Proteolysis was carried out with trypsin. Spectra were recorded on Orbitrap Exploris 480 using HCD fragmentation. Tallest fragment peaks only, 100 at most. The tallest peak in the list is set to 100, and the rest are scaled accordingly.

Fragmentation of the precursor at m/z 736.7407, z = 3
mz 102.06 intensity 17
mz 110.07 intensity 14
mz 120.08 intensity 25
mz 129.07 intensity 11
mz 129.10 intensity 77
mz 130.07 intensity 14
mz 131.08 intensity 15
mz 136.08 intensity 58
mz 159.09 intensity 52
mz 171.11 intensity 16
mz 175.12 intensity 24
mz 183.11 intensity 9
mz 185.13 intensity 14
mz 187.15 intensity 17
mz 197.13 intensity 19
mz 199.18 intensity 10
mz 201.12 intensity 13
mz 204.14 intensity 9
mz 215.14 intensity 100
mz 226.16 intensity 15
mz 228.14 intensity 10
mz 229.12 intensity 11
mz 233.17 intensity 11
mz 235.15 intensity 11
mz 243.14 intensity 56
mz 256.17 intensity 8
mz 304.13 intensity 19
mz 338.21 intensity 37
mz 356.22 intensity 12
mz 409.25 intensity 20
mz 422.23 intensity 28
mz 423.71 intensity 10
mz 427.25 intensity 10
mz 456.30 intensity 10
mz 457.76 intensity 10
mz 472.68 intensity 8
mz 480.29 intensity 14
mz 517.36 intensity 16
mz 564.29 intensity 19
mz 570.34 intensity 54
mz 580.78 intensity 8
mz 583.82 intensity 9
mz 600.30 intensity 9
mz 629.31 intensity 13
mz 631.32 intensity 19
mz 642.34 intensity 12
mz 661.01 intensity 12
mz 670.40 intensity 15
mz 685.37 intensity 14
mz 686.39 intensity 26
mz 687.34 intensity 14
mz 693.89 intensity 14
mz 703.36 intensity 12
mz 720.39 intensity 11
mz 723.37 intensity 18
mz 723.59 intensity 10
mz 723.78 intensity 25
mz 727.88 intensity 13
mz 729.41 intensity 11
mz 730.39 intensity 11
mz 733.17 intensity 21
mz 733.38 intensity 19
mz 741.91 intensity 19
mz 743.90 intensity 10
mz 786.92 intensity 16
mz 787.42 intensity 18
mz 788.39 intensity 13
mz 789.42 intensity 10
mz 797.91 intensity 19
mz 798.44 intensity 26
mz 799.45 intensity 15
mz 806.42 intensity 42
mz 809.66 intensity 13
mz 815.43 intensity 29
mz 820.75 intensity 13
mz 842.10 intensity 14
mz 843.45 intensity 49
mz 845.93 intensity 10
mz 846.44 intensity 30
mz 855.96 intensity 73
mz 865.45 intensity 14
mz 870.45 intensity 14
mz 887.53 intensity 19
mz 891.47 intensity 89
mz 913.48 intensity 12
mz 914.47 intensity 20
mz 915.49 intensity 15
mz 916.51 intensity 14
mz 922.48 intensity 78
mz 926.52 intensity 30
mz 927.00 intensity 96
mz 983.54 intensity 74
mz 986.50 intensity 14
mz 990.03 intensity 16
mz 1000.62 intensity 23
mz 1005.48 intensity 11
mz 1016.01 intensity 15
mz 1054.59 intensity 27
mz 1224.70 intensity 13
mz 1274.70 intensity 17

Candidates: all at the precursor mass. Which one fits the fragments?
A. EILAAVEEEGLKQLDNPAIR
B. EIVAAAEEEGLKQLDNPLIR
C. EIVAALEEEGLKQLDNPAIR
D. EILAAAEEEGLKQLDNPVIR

Choice A, EILAAVEEEGLKQLDNPAIR.

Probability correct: 0.99
Identified fragments: 102.06 is a1 | 175.12 is y1 | 215.14 is a2 | 243.14 is b2 | 256.17 is LAA internal | 338.21 is b3-H2O | 356.22 is b3 | 409.25 is b4-H2O | 427.25 is b4 | 456.30 is y4 | 480.29 is b5-H2O | 570.34 is y5 | 685.37 is y6 | 733.38 is y13-NH3^2 | 741.91 is y13^2 | 797.91 is y14-NH3^2 | 798.44 is y7 | 806.42 is y14^2 | 855.96 is y15^2 | 891.47 is y16^2 | 926.52 is y8 | 927.00 is y17^2 | 983.54 is y18^2 | 1054.59 is y9 | 1224.70 is y11